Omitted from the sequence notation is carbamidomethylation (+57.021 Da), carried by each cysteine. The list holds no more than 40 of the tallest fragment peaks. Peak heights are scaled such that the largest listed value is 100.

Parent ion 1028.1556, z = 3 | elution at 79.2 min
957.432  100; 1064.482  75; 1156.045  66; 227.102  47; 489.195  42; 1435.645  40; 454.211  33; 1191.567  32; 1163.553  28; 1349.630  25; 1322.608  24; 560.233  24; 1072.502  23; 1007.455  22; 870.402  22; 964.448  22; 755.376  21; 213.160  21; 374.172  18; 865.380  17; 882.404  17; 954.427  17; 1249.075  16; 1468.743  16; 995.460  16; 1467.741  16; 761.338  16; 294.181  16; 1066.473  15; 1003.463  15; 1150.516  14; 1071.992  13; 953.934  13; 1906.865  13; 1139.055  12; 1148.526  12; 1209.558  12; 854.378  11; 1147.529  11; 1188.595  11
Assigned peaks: 294.181 (y_2 +FK) | 454.211 (y_3 +C) | 755.376 (y_6 +TTV) | 870.402 (y_7 +D) | 1007.455 (y_8 +H) | 1064.482 (y_9 +G) | 1163.553 (y_10 +V) | 1349.630 (y_11 +W) | 1906.865 (y_16) | 953.934 (y_16(2+)) | 1003.463 (y_17(2+) +V) | 1071.992 (y_18(2+) +H) | 1156.045 (y_20(2+) +PA) | 1191.567 (y_21(2+) +A) | 1249.075 (y_22(2+) +D) | 1322.608 (y_23(2+) +F) | 1435.645 (y_25(2+) +PE) | 957.432 (y_25(3+)) | 213.160 (b_2 +VL) | 1147.529 (y_20-NH3(2+)) | 227.102 (int PE) | 374.172 (int PEF) | 489.195 (int PEFD) | 560.233 (int PEFDA) | 1072.502 (y_18(2+) isotope)
Leading candidate: VLPEFDAPAHVGEGWQWVGHDTTVCFK (high)
Mods: only the fixed ones | Backbone bonds with an ion: 16 of 26 | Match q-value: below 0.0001 | Neutral mass: 3081.445 Da | Residues the ladder does not order: V1-L2, P3-E4, P8-A9, G12-Q16, T22-V24, F26-K27

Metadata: Sample from Nasonia vitripennis. Protease used: trypsin. The experiment used Q Exactive HF as its mass spectrometer.